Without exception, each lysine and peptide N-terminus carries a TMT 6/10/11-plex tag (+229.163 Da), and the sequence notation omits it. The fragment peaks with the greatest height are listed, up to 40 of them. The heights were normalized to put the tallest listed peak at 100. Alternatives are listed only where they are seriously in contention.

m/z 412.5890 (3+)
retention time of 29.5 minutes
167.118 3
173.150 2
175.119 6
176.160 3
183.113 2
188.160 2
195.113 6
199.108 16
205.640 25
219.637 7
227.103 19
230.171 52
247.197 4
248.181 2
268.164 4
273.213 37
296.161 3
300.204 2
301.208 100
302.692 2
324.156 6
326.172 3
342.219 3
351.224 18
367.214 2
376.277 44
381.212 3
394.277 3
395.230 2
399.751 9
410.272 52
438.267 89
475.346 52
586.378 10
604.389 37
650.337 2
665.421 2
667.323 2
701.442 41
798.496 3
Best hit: AHPPEVK
Probability correct: 99%
Molecular formula: C51[13C]8H96N12[15N]2O14
Calculated monoisotopic mass: 1234.7440 Da
Cleavages seen: 6 of 6
Protein's organism: Drosophila melanogaster
Order not fixed by the main ion series: none
Interpreted peaks:
  167.118 int(PP-CO)
  195.113 int(PP)
  199.108 int(PE-CO)
  219.637 b2++
  227.103 int(PE)
  230.171 whole tag
  268.164 b3++
  273.213 a1
  301.208 b1
  324.156 int(PPE)
  326.172 int(PEV)
  342.219 y4-H2O++
  351.224 y4++
  376.277 y1
  381.212 b5++
  399.751 y5++
  410.272 a2
  438.267 b2
  475.346 y2
  586.378 y3-H2O
  604.389 y3
  701.442 y4
  798.496 y5

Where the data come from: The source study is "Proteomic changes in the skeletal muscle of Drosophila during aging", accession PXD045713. The sample material stems from Drosophila melanogaster. Conditions of this sample: run type: fraction series; strain: w1118; material: thorax (skeletal muscle), male; mixed conditions: age 1 week and 8 weeks; fraction: 14. The proteins had been digested by trypsin. The spectra come from Orbitrap Fusion, and fragmentation was by HCD.